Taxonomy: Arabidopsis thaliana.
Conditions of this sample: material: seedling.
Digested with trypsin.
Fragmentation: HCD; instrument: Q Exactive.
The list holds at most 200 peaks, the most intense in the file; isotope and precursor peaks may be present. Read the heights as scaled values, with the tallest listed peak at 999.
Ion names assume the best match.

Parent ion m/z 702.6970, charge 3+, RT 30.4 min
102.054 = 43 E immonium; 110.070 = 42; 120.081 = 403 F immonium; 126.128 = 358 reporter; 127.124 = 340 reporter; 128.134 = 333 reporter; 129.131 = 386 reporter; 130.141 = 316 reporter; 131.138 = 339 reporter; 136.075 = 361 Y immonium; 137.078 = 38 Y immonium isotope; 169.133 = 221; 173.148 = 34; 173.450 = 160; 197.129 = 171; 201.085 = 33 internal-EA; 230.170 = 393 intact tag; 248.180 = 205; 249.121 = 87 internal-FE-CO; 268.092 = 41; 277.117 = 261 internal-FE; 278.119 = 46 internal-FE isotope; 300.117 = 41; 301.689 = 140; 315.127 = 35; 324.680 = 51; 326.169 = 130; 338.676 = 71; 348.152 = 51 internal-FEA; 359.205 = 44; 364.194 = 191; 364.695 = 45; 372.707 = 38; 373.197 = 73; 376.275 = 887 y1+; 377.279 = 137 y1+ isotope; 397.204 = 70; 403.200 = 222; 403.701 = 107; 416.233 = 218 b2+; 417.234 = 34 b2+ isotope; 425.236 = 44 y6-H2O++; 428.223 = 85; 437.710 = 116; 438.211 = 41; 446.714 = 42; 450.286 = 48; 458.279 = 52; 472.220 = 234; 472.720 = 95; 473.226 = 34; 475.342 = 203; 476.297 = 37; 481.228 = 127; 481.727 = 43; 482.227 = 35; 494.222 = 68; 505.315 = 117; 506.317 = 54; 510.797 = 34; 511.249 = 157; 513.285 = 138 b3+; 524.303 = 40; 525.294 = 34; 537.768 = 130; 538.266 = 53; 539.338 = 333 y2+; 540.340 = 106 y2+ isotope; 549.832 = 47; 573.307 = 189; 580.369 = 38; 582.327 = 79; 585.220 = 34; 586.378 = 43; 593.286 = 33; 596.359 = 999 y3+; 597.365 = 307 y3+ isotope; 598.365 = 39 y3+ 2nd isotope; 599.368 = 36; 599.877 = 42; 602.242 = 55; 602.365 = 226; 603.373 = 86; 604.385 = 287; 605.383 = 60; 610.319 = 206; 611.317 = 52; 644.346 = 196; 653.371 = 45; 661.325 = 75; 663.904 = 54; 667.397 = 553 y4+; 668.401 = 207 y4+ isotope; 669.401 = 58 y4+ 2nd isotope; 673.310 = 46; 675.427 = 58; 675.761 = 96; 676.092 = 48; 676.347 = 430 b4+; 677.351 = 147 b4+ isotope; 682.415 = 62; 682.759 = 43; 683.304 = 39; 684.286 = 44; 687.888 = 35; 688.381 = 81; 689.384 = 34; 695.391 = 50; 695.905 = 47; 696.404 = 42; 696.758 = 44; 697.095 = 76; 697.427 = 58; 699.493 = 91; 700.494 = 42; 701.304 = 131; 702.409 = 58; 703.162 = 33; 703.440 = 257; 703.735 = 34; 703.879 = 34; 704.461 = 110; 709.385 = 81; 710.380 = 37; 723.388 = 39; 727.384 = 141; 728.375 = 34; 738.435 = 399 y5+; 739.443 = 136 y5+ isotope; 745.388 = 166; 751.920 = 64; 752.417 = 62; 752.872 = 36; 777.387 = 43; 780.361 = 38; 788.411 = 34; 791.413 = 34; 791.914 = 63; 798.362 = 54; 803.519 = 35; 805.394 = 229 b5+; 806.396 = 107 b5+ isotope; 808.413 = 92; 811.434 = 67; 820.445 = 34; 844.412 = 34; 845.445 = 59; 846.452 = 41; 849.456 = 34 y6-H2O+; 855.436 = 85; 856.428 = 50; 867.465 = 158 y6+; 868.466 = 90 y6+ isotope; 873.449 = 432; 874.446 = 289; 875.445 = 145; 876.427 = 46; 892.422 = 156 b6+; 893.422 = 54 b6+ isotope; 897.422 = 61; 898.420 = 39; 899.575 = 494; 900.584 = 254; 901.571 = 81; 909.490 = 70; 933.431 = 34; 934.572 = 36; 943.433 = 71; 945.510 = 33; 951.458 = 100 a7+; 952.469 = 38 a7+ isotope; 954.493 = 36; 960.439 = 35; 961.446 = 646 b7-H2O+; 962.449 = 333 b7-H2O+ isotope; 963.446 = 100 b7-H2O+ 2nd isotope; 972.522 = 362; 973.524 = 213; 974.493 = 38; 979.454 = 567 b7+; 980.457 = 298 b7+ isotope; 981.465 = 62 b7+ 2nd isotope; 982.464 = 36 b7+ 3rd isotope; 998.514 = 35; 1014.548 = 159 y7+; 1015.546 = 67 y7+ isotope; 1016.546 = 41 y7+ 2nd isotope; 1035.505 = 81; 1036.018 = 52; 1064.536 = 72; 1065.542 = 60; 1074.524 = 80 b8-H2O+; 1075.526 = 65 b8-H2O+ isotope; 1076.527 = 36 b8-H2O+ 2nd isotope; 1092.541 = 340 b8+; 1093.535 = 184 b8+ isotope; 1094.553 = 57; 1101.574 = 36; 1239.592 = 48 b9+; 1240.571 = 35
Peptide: [TMT6plex]-GEPYESSIFEAAGYK[TMT6plex], 99%
Modified residues: a TMT 6/10/11-plex tag on the N-terminus and a TMT 6/10/11-plex tag on K15
Chemical formula: C91[13C]8H146N18[15N]2O30
Error: -1.5 ppm
Matched intensity: 52%
Bonds covered: 13 of 14
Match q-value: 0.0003
Neutral mass: 2105.069 Da
Residues whose order the peaks leave open: G1-E2